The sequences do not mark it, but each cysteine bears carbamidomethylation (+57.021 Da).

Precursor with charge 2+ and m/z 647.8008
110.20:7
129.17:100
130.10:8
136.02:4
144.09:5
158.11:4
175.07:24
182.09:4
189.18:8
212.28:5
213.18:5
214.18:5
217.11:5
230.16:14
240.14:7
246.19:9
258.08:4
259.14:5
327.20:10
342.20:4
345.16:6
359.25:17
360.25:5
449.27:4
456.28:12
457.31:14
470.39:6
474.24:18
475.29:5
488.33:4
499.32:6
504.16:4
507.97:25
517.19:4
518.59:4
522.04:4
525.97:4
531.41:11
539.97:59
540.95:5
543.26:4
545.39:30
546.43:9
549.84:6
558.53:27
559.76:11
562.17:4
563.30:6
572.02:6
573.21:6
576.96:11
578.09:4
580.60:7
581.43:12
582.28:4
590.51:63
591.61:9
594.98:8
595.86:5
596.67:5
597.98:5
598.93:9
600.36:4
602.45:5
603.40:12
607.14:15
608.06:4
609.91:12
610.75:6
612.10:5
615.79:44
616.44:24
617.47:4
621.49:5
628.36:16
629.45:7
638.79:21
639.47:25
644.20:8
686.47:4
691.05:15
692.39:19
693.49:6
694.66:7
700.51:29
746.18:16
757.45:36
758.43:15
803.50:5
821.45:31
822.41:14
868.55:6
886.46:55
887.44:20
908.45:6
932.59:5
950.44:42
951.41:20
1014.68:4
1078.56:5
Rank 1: DTKEEM[Oxidation]GELAR (confidence 99%)
Monoisotopic mass: 1293.5871 Da
Precursor error: -0.0 ppm
Bond coverage: 10 of 10
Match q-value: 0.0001
Organism: Homo sapiens
Ions assigned:
175.07  y1
246.19  y2
359.25  y3
488.33  y4
545.39  y5
692.39  y6
821.45  y7
950.44  y8
1078.56  y9
539.97  y9++
590.51  y10++
217.11  b2
345.16  b3
474.24  b4
603.40  b5
158.11  y1-NH3
342.20  y3-NH3
470.39  y4-H2O
581.43  y10-H2O++
327.20  b3-H2O
456.28  b4-H2O
457.31  b4-NH3
189.18  a2
638.79  parent-H2O++
360.25  y3 13C
475.29  b4 13C
546.43  y5 13C
693.49  y6 13C
822.41  y7 13C
951.41  y8 13C

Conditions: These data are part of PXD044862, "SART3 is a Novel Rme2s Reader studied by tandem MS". Sample source (organism): Homo sapiens. The sample: strain: HEK293T; material: cells; extract: GFP-Trap immunoprecipitation. Protease: trypsin. MS2 spectra: HCD, acquired on Orbitrap Fusion. The fragment scans are low resolution (about ±0.5 m/z).